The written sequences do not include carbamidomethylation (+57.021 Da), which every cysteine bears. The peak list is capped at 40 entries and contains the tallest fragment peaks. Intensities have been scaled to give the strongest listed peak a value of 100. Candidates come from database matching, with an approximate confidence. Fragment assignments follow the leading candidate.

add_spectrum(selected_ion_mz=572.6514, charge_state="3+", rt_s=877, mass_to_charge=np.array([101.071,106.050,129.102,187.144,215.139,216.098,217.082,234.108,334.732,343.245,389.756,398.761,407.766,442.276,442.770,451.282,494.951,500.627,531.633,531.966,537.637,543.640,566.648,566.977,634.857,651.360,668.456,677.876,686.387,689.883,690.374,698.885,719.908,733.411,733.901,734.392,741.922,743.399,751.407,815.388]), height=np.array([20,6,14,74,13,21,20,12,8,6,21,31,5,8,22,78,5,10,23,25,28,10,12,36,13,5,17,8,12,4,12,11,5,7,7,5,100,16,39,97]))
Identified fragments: 106.050 (y1 +S), 234.108 (y2 +Q), 451.282 (y8(2+)), 651.360 (y11(2+) +ERD), 751.407 (y13(2+) +AE), 215.139 (b2 +TI), 815.388 (b7), 677.876 (b12(2+)), 741.922 (b13(2+) +K), 216.098 (y2-H2O), 217.082 (y2-NH3), 442.276 (y8-H2O(2+)), 442.770 (y8-NH3(2+)), 733.411 (b13-NH3(2+)), 187.144 (a2), 566.648 (parent-H2O(3+)), 566.977 (parent-NH3(3+)), 101.071 (immonium Q)
Peptide candidates: {"TIAEERDKRLAAKQS": 0.90}
Mods: none
Calculated mass: 1714.9326 Da
Precursor error: -0.1 ppm
Intensity explained: 67%
Termini: one end was not made by the enzyme

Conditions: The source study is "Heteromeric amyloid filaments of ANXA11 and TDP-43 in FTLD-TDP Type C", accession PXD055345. Taxon: Homo sapiens. Experimental condition: material: prefrontal cortex, sarkosyl-insoluble filament extract; clinical group: FTLD-TDP type C; extract: sarkosyl-insoluble, chymotrypsin digest; fraction: 1. Protein digestion was performed with chymotrypsin. The instrument in this experiment was Q Exactive Plus; ions were fragmented by HCD.